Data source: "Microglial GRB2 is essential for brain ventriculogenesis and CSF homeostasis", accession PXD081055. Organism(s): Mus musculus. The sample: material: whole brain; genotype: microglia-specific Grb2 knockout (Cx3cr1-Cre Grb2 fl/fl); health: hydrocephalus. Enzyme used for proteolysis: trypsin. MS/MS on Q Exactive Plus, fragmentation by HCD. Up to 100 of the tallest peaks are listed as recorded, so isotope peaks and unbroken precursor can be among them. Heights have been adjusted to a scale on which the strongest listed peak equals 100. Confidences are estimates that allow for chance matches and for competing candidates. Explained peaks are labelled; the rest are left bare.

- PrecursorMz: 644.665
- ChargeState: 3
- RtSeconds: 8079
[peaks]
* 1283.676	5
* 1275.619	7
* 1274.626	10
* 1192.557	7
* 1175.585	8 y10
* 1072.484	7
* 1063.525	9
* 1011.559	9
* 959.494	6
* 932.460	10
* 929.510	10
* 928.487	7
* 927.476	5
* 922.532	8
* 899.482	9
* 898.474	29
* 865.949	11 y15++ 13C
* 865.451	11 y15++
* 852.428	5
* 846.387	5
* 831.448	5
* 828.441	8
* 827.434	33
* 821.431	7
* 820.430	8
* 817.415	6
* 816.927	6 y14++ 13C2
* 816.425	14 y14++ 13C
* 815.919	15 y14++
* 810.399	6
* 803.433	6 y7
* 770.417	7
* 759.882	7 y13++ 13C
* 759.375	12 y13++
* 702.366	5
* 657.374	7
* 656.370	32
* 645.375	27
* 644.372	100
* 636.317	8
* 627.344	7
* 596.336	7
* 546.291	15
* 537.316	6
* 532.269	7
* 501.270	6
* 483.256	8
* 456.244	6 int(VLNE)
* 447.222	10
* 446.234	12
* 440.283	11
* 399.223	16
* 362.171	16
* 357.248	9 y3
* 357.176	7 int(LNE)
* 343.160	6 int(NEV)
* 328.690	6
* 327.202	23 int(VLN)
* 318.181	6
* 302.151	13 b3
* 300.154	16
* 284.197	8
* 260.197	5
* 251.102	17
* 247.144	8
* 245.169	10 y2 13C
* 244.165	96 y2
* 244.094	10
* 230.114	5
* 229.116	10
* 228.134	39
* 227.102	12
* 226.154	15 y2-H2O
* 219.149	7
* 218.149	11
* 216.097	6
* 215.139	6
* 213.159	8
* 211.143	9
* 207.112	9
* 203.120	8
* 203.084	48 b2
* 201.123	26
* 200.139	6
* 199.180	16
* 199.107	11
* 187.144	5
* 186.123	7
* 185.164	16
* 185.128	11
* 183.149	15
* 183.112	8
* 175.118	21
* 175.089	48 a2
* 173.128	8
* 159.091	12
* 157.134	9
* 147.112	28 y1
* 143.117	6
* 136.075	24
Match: AMVLNEVDKEMESVIPK - confident, 99%
Mods: none | Chemical formula: C83H142N20O28S2 | Backbone bonds with an ion: 8 of 16 | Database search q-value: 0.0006 | Protein's organism: Mus musculus